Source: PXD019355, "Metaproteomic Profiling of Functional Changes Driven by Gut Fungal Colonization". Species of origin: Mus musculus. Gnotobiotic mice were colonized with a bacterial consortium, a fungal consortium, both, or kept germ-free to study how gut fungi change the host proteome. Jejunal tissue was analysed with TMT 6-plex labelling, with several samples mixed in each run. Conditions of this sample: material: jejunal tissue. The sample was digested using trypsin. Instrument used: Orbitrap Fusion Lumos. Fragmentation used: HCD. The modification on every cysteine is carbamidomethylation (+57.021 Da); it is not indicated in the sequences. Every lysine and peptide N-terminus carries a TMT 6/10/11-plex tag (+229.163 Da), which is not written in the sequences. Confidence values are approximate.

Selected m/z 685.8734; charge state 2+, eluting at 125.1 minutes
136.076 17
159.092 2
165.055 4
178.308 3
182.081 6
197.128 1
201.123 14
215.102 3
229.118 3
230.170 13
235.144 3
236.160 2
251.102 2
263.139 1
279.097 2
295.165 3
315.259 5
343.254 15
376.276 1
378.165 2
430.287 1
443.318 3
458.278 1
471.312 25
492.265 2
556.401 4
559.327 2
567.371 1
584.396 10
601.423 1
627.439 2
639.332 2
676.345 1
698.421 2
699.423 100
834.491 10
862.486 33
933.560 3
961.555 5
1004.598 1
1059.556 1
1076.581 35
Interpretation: LQLDYVDLY
Assignment confidence: very strong, 99%
Mods: only the fixed ones
Neutral mass: 1369.732 Da
Peptide ends: one end was not made by the enzyme
Order not shown by the fragments: none
Fragment matches: {"182.081": "y1", "295.165": "y2", "343.254": "b1", "471.312": "b2", "584.396": "b3", "699.423": "b4", "862.486": "b5", "961.555": "b6", "1076.581": "b7", "567.371": "b3-17", "1059.556": "b7-17", "315.259": "a1", "443.318": "a2", "556.401": "a3", "834.491": "a5", "933.560": "a6", "201.123": "internal LD-28", "215.102": "internal VD", "229.118": "internal LD", "235.144": "internal YV-28", "251.102": "internal DY-28", "263.139": "internal YV", "279.097": "internal DY", "378.165": "internal DYV", "136.076": "imm. Y", "230.170": "tag ion"}